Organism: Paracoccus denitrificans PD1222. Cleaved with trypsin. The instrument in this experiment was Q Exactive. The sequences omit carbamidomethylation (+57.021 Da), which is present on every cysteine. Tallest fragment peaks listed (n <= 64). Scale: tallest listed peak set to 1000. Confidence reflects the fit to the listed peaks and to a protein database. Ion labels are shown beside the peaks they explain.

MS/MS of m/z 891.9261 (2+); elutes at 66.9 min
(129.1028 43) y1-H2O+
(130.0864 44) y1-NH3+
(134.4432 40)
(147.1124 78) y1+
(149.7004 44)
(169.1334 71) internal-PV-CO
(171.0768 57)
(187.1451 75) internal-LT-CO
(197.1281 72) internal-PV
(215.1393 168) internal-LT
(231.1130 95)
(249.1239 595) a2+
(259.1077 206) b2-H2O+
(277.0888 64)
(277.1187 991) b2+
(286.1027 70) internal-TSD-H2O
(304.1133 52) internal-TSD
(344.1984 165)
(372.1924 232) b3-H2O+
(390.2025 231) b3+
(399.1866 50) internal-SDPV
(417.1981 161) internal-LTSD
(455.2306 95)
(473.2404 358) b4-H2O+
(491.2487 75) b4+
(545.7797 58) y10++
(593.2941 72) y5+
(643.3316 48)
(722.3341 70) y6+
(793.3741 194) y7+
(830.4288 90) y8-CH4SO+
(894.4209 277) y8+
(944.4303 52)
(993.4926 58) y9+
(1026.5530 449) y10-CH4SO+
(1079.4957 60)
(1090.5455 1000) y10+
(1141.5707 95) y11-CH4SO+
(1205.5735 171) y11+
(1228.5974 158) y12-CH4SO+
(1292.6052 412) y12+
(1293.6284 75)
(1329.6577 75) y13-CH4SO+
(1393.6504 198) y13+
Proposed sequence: EFLTSDPVTAEM[+15.9949]EAVK
How sure: 99%
Calculated mass: 1781.8393 Da
Mass error: -0.9 ppm
Share of listed intensity explained: 90%
Taxon: Paracoccus denitrificans